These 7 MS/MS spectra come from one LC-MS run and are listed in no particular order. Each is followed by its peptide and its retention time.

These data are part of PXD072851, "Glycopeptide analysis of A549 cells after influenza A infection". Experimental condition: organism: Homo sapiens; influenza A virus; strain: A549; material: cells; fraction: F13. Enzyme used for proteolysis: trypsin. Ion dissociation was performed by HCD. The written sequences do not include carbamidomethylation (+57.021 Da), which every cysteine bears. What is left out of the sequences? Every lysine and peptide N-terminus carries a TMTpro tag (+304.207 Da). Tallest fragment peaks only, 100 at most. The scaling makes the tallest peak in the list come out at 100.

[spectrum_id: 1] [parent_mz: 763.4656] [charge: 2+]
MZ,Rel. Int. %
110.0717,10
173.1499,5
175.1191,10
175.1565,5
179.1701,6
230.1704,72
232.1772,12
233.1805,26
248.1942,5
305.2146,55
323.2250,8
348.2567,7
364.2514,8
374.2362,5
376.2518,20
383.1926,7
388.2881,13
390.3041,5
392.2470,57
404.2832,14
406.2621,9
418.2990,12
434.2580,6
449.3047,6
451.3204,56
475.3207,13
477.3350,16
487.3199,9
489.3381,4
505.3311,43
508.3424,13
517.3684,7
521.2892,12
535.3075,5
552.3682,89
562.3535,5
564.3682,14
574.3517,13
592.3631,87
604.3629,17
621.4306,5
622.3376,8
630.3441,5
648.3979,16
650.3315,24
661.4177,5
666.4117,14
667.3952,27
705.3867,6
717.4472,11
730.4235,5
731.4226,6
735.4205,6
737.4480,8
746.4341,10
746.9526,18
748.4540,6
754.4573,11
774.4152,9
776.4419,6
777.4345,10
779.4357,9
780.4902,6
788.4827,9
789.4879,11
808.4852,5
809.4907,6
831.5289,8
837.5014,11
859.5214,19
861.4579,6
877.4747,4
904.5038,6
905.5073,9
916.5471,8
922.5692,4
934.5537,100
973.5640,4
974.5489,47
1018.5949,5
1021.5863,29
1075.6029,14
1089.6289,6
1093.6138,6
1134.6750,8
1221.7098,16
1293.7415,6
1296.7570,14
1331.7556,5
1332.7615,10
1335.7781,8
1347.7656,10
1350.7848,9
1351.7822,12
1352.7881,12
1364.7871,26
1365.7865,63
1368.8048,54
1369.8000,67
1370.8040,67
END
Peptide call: SLSPGLDTK - 0.90
Fragment ions:
- y6+, 934.5537
- y2+, 552.3682
- b3+, 592.3631
- b1+, 392.2470
- y1+, 451.3204
- intact tag, 305.2146
- b7+, 974.5489
- b2+, 505.3311
- y7+, 1021.5863
- y3+, 667.3952
- b6+, 859.5214
- a2+, 477.3350
- b8+, 1075.6029
- a3+, 564.3682
- b3-H2O+, 574.3517
- y5+, 837.5014
- p-H2O++, 754.4573
- b5+, 746.4341
- b2-H2O+, 487.3199
- y6-H2O+, 916.5471
- y8+, 1134.6750
- a1+, 364.2514
- a6+, 831.5289
- PGLD internal, 383.1926
Recorded at 53.9 min

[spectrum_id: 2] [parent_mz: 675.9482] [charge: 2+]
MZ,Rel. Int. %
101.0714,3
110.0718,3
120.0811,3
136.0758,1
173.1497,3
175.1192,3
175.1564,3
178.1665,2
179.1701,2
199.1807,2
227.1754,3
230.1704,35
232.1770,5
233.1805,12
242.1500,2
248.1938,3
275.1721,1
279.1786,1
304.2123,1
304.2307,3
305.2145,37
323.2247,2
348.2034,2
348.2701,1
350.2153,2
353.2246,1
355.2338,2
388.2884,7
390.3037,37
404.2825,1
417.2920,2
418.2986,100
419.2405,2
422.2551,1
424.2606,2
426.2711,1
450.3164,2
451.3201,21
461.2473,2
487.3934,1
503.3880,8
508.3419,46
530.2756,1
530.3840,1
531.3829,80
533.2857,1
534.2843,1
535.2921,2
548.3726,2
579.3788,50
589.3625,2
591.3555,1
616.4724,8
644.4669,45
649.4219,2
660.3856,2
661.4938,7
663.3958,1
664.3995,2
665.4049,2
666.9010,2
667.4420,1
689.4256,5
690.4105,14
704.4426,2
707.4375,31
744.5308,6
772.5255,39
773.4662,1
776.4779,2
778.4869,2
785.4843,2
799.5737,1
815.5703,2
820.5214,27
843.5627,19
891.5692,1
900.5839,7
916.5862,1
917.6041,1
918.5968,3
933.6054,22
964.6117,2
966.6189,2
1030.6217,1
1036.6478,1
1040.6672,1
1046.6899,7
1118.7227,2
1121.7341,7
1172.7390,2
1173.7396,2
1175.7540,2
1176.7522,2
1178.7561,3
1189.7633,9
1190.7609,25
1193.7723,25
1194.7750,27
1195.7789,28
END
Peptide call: LLLQAGK - 0.90
Fragment ions:
- b1+, 418.2986
- b2+, 531.3829
- y3+, 579.3788
- y2+, 508.3419
- b3+, 644.4669
- b4+, 772.5255
- a1+, 390.3037
- intact tag, 305.2145
- y4+, 707.4375
- y5+, 820.5214
- y6+, 933.6054
- y1+, 451.3201
- b5+, 843.5627
- y4-NH3+, 690.4105
- a3+, 616.4724
- a2+, 503.3880
- b6+, 900.5839
- a4+, 744.5308
- y4-H2O+, 689.4256
- LL internal, 227.1754
- imm Q, 101.0714
- LL-CO internal, 199.1807
- LLQ internal, 355.2338
- a5+, 815.5703
- LQ internal, 242.1500
- p-NH3++, 667.4420
- y6-NH3+, 916.5862
- LLQA internal, 426.2711
Recorded at 69.7 min

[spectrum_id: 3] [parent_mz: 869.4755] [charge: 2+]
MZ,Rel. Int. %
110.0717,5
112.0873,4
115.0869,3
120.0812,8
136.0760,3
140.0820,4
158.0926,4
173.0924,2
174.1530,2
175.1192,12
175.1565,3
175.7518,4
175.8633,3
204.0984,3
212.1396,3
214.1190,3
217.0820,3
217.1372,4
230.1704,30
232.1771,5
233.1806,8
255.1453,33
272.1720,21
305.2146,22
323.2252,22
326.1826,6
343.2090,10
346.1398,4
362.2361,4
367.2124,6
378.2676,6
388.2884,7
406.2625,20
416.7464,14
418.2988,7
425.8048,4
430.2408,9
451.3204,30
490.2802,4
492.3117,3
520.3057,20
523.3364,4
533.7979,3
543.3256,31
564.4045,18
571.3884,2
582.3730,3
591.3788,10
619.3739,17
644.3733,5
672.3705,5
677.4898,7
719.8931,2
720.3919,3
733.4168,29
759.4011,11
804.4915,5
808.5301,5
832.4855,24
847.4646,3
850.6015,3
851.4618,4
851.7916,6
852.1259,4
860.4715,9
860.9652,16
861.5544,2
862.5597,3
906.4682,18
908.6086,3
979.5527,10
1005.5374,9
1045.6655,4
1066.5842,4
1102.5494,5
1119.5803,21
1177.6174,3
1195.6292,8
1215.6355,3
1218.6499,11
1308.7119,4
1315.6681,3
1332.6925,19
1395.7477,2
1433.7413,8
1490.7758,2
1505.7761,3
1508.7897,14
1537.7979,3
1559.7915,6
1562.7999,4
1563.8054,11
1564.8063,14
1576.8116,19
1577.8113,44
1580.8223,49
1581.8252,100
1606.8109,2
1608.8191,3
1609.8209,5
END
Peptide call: TNVNVFSELSAPR - 0.99
Fragment ions:
- y2-NH3+, 255.1453
- y5+, 543.3256
- b4+, 733.4168
- b5+, 832.4855
- intact tag, 305.2146
- y2+, 272.1720
- y10+, 1119.5803
- b2+, 520.3057
- b1+, 406.2625
- y12+, 1332.6925
- y8+, 906.4682
- b3+, 619.3739
- p-NH3++, 860.9652
- y1+, 175.1192
- y7+, 759.4011
- y11+, 1218.6499
- a3+, 591.3788
- y3+, 343.2090
- b6+, 979.5527
- y9+, 1005.5374
- y4+, 430.2408
- p-H2O++, 860.4715
- imm F, 120.0812
- b8+, 1195.6292
- y3-NH3+, 326.1826
- a1+, 378.2676
- a5+, 804.4915
- y10-NH3+, 1102.5494
- y6+, 672.3705
- imm R-NH3, 112.0873
- y1-NH3+, 158.0926
- b7+, 1066.5842
- b9+, 1308.7119
- NV internal, 214.1190
- y12-NH3+, 1315.6681
- b8-H2O+, 1177.6174
- a2+, 492.3117
- SE internal, 217.0820
- b10+, 1395.7477
Recorded at 83.6 min

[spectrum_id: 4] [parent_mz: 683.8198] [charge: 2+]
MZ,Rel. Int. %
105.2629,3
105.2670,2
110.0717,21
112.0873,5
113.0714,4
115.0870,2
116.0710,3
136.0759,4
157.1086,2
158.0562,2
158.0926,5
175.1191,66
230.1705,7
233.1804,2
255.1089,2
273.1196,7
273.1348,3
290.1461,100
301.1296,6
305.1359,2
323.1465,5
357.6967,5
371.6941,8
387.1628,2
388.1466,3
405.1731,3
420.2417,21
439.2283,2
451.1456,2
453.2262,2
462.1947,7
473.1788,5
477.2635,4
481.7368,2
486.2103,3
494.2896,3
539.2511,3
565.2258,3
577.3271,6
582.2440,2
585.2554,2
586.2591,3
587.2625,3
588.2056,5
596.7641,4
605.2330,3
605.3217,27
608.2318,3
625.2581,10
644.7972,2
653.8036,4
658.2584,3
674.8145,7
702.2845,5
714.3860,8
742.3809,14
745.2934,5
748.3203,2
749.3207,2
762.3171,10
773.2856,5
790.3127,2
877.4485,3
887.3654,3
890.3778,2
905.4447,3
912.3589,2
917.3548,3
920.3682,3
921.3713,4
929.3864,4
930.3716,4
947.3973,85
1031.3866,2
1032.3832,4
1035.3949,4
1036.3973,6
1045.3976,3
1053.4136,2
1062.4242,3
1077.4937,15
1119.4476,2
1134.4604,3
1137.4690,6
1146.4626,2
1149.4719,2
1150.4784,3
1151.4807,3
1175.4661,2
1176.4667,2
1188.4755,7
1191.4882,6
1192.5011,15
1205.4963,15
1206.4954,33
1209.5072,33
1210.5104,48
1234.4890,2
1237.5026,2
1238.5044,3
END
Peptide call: DGQHYGDDR - 0.99
Fragment ions:
- y2+, 290.1461
- y8+, 947.3973
- y1+, 175.1191
- b3+, 605.3217
- b1+, 420.2417
- imm H, 110.0717
- b7+, 1077.4937
- b4+, 742.3809
- y5+, 625.2581
- y6+, 762.3171
- a4+, 714.3860
- b4++, 371.6941
- y4+, 462.1947
- y2-NH3+, 273.1196
- p-H2O++, 674.8145
- a3+, 577.3271
- HY internal, 301.1296
- GQH internal, 323.1465
- HYGD internal, 473.1788
- imm R-NH3, 112.0873
- y1-NH3+, 158.0926
- y6-NH3+, 745.2934
- y8-NH3+, 930.3716
- b2+, 477.2635
- b8++, 596.7641
- y8-H2O+, 929.3864
- imm Y, 136.0759
- b7++, 539.2511
- a5+, 877.4485
- y5-NH3+, 608.2318
- y3+, 405.1731
- b5+, 905.4447
- HY-CO internal, 273.1348
- GQHY internal, 486.2103
- y3-NH3+, 388.1466
- y1-H2O+, 157.1086
- y3-H2O+, 387.1628
- YGDD internal, 451.1456
- b5++, 453.2262
- y7+, 890.3778
- b6++, 481.7368
Recorded at 14.2 min

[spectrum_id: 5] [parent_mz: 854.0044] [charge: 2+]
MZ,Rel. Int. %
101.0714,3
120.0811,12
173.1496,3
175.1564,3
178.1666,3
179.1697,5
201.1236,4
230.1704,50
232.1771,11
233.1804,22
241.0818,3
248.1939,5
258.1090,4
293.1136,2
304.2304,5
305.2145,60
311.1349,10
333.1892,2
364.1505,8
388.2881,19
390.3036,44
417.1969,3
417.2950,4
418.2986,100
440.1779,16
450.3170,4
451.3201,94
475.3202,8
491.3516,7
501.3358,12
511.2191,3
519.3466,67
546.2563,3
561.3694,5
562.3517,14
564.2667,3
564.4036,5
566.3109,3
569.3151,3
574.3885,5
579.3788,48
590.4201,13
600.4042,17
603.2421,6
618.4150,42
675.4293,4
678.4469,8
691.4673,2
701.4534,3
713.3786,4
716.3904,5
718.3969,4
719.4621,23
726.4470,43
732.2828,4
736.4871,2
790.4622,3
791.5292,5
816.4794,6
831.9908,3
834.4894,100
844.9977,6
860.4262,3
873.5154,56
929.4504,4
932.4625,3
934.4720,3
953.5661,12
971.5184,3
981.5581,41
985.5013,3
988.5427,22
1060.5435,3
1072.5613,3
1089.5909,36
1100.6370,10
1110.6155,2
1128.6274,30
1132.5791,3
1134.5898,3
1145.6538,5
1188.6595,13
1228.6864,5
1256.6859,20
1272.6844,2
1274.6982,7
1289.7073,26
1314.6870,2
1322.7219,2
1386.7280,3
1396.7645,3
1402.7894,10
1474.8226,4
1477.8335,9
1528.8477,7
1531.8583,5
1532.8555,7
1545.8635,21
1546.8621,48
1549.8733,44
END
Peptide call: LTVTDFFQK - 0.99
Fragment ions:
- b1+, 418.2986
- b5+, 834.4894
- y1+, 451.3201
- b2+, 519.3466
- intact tag, 305.2145
- y4+, 873.5154
- y2+, 579.3788
- a1+, 390.3036
- y3+, 726.4470
- b3+, 618.4150
- b6+, 981.5581
- y6+, 1089.5909
- b7+, 1128.6274
- y8+, 1289.7073
- b4+, 719.4621
- y5+, 988.5427
- b8+, 1256.6859
- b3-H2O+, 600.4042
- y2-NH3+, 562.3517
- y7+, 1188.6595
- a3+, 590.4201
- b2-H2O+, 501.3358
- a6+, 953.5661
- imm F, 120.0811
- a7+, 1100.6370
- TDF internal, 364.1505
- a2+, 491.3516
- p-H2O++, 844.9977
- b5-H2O+, 816.4794
- y2-H2O+, 561.3694
- a8+, 1228.6864
- TV internal, 201.1236
- TVTD internal, 417.1969
- b4-H2O+, 701.4534
- y5-NH3+, 971.5184
- imm Q, 101.0714
- TDFF internal, 511.2191
- y6-NH3+, 1072.5613
- b7-H2O+, 1110.6155
- a4+, 691.4673
- y8-NH3+, 1272.6844
Recorded at 109.2 min

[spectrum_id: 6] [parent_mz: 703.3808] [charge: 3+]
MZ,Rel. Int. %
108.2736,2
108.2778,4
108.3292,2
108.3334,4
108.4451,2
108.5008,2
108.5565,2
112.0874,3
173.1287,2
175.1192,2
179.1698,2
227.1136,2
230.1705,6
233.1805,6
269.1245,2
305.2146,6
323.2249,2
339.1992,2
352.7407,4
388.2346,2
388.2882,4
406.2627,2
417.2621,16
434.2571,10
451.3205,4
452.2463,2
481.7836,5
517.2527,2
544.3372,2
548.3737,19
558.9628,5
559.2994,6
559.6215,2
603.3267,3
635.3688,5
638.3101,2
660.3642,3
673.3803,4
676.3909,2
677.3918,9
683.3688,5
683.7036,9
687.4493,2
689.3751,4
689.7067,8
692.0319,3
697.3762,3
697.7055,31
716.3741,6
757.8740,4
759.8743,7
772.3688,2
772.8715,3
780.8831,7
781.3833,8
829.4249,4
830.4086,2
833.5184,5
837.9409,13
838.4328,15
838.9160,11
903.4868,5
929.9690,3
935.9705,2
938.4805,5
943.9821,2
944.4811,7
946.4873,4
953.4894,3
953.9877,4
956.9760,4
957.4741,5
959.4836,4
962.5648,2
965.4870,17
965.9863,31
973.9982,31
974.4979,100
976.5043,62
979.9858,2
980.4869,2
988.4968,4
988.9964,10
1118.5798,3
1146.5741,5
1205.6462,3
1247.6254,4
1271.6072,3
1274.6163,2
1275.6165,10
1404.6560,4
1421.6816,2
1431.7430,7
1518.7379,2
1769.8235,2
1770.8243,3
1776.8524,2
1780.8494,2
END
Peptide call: ESRPENEEERPK - 0.99
Fragment ions:
- p-NH3+++, 697.7055
- y2+, 548.3737
- y4++, 417.2621
- y11++, 837.9409
- b1+, 434.2571
- b8+, 1275.6165
- b3+, 677.3918
- b10++ M+1, 781.3833
- y9+, 1431.7430
- b10++, 780.8831
- y9++, 716.3741
- y11+++ M+1, 559.2994
- intact tag, 305.2146
- b5+, 903.4868
- y4+, 833.5184
- b7+, 1146.5741
- y5++, 481.7836
- y11+++, 558.9628
- y3++, 352.7407
- b9+, 1404.6560
- y1+, 451.3205
- a8+, 1247.6254
- y7++, 603.3267
- p-H2O+++, 697.3762
- b3-NH3+, 660.3642
- b10-NH3++ M+1, 772.8715
- a7+, 1118.5798
- imm R-NH3, 112.0874
- y7+, 1205.6462
- b3++, 339.1992
- y5+, 962.5648
- b8++, 638.3101
- b10-NH3++, 772.3688
- a1+, 406.2627
- b5++, 452.2463
- y3-NH3+, 687.4493
Recorded at 16.3 min

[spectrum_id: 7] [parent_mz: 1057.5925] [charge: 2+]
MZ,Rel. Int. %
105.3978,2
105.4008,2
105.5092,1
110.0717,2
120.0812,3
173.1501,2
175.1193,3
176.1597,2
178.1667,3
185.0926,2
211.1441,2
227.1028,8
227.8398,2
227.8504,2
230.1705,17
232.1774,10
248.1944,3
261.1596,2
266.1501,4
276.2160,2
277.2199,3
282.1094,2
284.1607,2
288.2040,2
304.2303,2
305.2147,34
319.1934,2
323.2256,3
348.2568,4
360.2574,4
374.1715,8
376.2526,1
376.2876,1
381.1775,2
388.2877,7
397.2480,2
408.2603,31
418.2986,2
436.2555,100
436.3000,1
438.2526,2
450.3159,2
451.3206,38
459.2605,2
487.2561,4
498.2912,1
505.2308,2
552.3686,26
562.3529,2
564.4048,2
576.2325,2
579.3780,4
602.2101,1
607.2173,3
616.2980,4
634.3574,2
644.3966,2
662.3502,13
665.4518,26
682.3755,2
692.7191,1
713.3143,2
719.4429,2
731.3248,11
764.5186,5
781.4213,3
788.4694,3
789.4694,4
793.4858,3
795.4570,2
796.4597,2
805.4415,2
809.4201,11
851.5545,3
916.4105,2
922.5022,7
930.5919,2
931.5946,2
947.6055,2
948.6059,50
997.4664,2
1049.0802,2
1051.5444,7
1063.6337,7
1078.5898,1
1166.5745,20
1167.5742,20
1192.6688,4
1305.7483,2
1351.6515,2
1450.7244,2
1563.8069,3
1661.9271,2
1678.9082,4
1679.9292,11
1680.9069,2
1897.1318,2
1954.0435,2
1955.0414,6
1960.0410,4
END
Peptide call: MPEFLEDPSVLTK - 0.99
Fragment ions:
- b1+, 436.2555
- y6+, 948.6059
- y1+, 451.3206
- intact tag, 305.2147
- a1+, 408.2603
- y2+, 552.3686
- y3+, 665.4518
- b7+ M+1, 1167.5742
- b7+, 1166.5745
- b3+, 662.3502
- PEFLED internal, 731.3248
- b4+, 809.4201
- PEF internal, 374.1715
- PE internal, 227.1028
- b6+, 1051.5444
- b5+, 922.5022
- y7+, 1063.6337
- y4+, 764.5186
- PEFLE internal, 616.2980
- PSV-H2O internal, 266.1501
- y8+, 1192.6688
- PEFL internal, 487.2561
- a4+, 781.4213
- y5+, 851.5545
- imm F, 120.0812
- p-NH3++, 1049.0802
- y9+, 1305.7483
- PSV internal, 284.1607
- y6-H2O+ M+1, 931.5946
- y6-H2O+, 930.5919
- PS internal, 185.0926
- PSVL internal, 397.2480
- a3+, 634.3574
- FLED internal, 505.2308
- FL internal, 261.1596
- PSVLT internal, 498.2912
Recorded at 111.8 min